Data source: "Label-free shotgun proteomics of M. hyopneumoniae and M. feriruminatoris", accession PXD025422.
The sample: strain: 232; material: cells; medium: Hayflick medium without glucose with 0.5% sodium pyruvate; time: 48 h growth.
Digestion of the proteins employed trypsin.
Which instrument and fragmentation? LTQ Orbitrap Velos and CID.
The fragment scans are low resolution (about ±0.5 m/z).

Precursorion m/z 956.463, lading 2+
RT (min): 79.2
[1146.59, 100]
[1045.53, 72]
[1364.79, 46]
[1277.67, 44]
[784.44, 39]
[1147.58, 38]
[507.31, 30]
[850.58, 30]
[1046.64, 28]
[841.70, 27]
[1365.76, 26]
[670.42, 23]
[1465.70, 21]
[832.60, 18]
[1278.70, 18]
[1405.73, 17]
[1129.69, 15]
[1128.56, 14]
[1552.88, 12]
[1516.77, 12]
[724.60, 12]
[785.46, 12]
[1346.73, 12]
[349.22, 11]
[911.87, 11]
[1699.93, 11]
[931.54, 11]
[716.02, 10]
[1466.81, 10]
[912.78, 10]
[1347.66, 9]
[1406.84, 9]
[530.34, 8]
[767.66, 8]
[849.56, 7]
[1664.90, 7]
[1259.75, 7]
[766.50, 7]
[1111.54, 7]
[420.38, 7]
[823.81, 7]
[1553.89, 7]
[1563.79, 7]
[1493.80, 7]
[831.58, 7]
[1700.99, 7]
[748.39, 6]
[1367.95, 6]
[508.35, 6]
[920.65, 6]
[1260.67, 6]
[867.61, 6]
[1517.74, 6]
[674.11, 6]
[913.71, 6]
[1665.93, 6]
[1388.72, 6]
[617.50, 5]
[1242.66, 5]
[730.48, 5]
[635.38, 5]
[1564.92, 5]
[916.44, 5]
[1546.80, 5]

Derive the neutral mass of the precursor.
1910.911 Da, which is the difference m/z − 1.00728 multiplied by 2.

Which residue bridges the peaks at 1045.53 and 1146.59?
They sit 101.06 apart, and that matches threonine (T) (residue mass 101.05).

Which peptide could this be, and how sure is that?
{"IVFSTSMTNFNYSATTK": "99%"}

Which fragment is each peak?
y3 349.22; y4 420.38; y5 507.31; y6 670.42; y7 784.44; y8 931.54; y9 1045.53; y10 1146.59; y11 1277.67; y12 1364.79; y13 1465.70; y14 1552.88; y15 1699.93; y15 2+ 850.58; b6 635.38; b8 867.61; b10 1128.56; b11 1242.66; b12 1405.73; b14 1563.79; b15 1664.90; y11-H2O 1259.75; y12-H2O 1346.73; y13-H2O 2+ 724.60; b5-H2O 530.34; b6-H2O 617.50; b7-H2O 748.39; b8-H2O 849.56; b10-NH3 1111.54; b12-NH3 1388.72; b14-NH3 1546.80; y5 iso1 508.35; y7 iso1 785.46; y9 iso1 1046.64; y10 iso1 1147.58; y11 iso1 1278.70; y12 iso1 1365.76; b12 iso1 1406.84; y13 iso1 1466.81; y14 iso1 1553.89; b14 iso1 1564.92; b15 iso1 1665.93; y15 iso1 1700.99

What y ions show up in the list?
y3, y4, y5, y6, y7, y8, y9, y10, y11, y12, y13, y14 and y15.